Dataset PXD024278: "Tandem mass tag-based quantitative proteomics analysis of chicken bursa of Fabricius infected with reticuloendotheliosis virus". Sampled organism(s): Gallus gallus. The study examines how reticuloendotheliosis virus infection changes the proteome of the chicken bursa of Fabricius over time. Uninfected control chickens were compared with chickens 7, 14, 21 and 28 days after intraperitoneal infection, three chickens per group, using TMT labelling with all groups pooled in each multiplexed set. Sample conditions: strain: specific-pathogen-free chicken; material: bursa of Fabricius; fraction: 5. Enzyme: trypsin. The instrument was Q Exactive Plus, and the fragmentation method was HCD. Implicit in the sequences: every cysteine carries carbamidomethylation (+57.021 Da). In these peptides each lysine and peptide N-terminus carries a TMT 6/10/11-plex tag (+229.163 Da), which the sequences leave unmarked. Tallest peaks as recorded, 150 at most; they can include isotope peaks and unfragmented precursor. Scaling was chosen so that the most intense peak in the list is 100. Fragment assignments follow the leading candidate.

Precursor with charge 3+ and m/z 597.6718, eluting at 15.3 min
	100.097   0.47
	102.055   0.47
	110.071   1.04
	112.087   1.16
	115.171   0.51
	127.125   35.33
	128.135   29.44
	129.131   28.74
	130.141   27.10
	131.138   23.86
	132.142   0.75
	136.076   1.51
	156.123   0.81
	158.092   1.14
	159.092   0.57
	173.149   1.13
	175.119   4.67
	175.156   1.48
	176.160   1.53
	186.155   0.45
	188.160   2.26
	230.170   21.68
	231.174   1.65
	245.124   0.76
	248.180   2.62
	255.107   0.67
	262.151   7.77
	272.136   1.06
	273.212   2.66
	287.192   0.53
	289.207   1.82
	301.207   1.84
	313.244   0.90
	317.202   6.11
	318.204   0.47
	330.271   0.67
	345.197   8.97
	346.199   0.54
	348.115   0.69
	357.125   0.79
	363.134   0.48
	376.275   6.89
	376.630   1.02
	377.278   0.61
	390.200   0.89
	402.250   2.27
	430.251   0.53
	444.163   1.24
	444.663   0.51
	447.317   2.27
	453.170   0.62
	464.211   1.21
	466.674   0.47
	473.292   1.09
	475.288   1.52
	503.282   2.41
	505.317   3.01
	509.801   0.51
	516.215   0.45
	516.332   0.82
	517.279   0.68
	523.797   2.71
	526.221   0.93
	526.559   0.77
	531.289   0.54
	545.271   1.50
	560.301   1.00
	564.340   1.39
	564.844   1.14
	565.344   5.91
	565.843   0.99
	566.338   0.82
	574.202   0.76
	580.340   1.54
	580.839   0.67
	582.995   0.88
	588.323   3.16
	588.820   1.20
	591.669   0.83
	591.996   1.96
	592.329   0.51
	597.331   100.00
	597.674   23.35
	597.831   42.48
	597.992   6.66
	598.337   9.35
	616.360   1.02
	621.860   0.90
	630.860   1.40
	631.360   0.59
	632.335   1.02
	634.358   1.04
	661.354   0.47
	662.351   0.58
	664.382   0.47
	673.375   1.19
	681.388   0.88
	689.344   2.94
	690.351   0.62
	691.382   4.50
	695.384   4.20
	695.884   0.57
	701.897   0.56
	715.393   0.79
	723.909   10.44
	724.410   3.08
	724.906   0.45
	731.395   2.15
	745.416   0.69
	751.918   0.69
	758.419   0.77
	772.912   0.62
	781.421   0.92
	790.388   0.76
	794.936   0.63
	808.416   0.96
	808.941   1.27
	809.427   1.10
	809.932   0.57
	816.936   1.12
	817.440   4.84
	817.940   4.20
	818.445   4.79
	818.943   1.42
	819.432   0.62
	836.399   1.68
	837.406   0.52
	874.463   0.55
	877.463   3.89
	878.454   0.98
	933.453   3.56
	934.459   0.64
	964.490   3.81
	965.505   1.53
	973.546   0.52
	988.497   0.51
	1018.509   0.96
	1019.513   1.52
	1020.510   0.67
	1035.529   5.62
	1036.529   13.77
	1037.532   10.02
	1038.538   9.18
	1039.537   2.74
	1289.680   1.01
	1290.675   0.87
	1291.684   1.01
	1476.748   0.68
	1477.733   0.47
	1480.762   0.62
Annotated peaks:
m/z 127.125: reporter
m/z 128.135: reporter
m/z 129.131: reporter
m/z 130.141: reporter
m/z 131.138: reporter
m/z 597.674: prec³⁺
m/z 230.170: intact tag
m/z 723.909: y10²⁺
m/z 345.197: b1
m/z 317.202: a1
m/z 175.119: y1
m/z 695.384: b8²⁺
m/z 724.410: y10²⁺ M+1
m/z 523.797: b5²⁺
m/z 591.996: prec-NH3³⁺
m/z 231.174: intact tag M+1
m/z 580.340: b6²⁺
m/z 630.860: b7²⁺
m/z 808.941: b10²⁺
m/z 112.087: imm(R-NH3)
m/z 158.092: y1-NH3
m/z 272.136: y2-NH3
m/z 632.335: y5
m/z 621.860: b7-H2O²⁺
m/z 591.669: prec-H2O³⁺
m/z 715.393: y10-NH3²⁺
m/z 132.142: reporter M+1
m/z 745.416: y6
m/z 580.839: b6²⁺ M+1
m/z 631.360: b7²⁺ M+1
m/z 695.884: b8²⁺ M+1
m/z 874.463: y7
m/z 346.199: b1 M+1
m/z 531.289: y4
m/z 592.329: prec-NH3³⁺ M+1
m/z 988.497: y8
m/z 664.382: y9-H2O²⁺
m/z 102.055: imm(E)
m/z 318.204: a1 M+1
m/z 724.906: y10²⁺ M+2
Potential peptides: {"N[+0.9840]TKNEITEINR": 0.99}
Mods: deamidation on N1; Elemental formula: C70[13C]8H133N19[15N]2O26; Matched intensity: 42%; Backbone bonds with an ion: 8 of 10; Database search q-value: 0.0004; Precursor neutral mass: 1789.994 Da; Residues whose order the peaks leave open: T2-K3, I9-N10